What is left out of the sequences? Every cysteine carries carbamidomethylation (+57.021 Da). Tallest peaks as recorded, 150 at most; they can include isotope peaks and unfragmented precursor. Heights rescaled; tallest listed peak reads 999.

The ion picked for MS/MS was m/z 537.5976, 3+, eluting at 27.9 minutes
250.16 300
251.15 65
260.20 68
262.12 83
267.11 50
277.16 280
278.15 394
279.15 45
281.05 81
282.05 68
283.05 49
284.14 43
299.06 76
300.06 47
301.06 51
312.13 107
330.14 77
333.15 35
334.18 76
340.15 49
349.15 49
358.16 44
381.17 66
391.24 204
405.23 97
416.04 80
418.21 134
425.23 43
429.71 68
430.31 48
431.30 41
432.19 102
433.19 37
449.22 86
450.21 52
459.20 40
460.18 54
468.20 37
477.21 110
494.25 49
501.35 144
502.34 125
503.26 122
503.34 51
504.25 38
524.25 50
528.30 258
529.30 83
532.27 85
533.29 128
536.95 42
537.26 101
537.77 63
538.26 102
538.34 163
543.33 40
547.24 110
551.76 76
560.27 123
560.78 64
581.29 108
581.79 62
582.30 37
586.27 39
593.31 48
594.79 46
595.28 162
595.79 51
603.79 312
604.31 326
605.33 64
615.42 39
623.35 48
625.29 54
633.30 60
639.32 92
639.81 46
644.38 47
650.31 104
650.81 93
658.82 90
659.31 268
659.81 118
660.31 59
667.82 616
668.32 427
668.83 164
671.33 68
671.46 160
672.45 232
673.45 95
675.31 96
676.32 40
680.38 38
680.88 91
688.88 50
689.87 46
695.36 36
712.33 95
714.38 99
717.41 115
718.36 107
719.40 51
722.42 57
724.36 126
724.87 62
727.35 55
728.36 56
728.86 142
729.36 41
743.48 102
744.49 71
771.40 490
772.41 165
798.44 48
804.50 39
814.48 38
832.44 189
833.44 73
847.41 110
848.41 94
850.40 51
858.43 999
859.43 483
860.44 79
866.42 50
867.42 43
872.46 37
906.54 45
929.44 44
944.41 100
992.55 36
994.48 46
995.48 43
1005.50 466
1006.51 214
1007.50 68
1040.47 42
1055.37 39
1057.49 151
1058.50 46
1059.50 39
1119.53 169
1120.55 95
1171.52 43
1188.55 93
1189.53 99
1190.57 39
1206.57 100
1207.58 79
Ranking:
1) YIGASNFSGWHLMK: 99%
Calculated monoisotopic mass: 1609.7711 Da; Error: -0.1 ppm; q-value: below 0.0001; Source protein: Oxidoreductase, aldo/keto reductase family (MXAN_7043, Q1CWR7); Species: Myxococcus xanthus; Neutral mass: 1609.771 Da; Order not shown by the fragments: M13-K14
Fragment assignments: int HL 251.15, int NF 262.12, b2 277.16, y2 278.15, y2 M+1 279.15, int GASN 330.14, b3 334.18, int SNF 349.15, int GWH 381.17, y3 391.24, y7^2 429.71, int SGWH 468.20, y8-18^2 494.25, y8^2 503.26, y4 528.30, y4 M+1 529.30, y9-17^2 551.76, y9^2 560.27, y9^2 M+1 560.78, y10-18^2 594.79, y10-17^2 595.28, y10-17^2 M+1 595.79, y10^2 603.79, y12-17^2 659.31, y12-17^2 M+1 659.81, y12-17^2 M+2 660.31, y12^2 667.82, y12^2 M+1 668.32, y12^2 M+2 668.83, y5 714.38, y13^2 724.36, y6 771.40, y6 M+1 772.41, y7 858.43, y7 M+1 859.43, y7 M+2 860.44, y8 1005.50, y8 M+1 1006.51, y8 M+2 1007.50, y10 1206.57, y10 M+1 1207.58

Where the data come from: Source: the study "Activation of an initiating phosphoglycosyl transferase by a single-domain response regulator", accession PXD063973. Biological source: Myxococcus xanthus DK 1622. The sample: strain: DK1622 background; material: cells. Protein cleavage by trypsin. The measurements used Orbitrap Exploris 480 as the mass spectrometer and HCD for fragmentation.